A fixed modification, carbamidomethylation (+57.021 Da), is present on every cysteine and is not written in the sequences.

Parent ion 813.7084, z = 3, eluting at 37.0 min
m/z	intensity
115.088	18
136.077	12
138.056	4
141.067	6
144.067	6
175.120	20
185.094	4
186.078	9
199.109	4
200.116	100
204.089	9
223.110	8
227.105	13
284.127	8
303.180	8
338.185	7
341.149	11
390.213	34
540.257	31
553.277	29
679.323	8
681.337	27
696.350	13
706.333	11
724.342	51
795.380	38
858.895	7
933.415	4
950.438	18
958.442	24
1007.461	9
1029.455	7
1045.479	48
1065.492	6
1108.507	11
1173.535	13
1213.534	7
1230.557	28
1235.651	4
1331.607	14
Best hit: [+43.0058]-RPGGEPSPEGTTGQSYNQYSQR
Match confidence: 99%
PTMs: carbamylation on the N-terminus; Chemical formula: C100H151N33O39; Calculated monoisotopic mass: 2438.0847 Da; Species: Homo sapiens; Order taken from the database: P2-E5, P6-S7, P8-E9
Ions assigned: imm(Y) at 136.077, y1 at 175.120, int. PS at 185.094, int. EP-CO at 199.109, b1 at 200.116, int. EP at 227.105, int. GEP at 284.127, y2 at 303.180, int. PGGE at 341.149, y3 at 390.213, b5 at 540.257, y4 at 553.277, y5 at 681.337, a7 at 696.350, b7-H2O at 706.333, b7 at 724.342, y6 at 795.380, b9-NH3 at 933.415, b9 at 950.438, y7 at 958.442, b10 at 1007.461, y8 at 1045.479, b11 at 1108.507, y9 at 1173.535, y10-NH3 at 1213.534, y10 at 1230.557, y11 at 1331.607

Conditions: The origin of the sample is Homo sapiens. The study compares the protein composition of extracellular matrices deposited in vitro by human bone marrow-derived mesenchymal stem cells, adipose-derived mesenchymal stem cells and neonatal fibroblasts from different donors. Matrices were analysed by multidimensional fractionation and TMT-based quantitative proteomics, and the response of cells grown on these matrices was compared with tissue culture polystyrene. Recorded for this sample: material: cell-derived extracellular matrix. The protein sample was treated with trypsin for digestion. The technique used to fragment the peptides was HCD.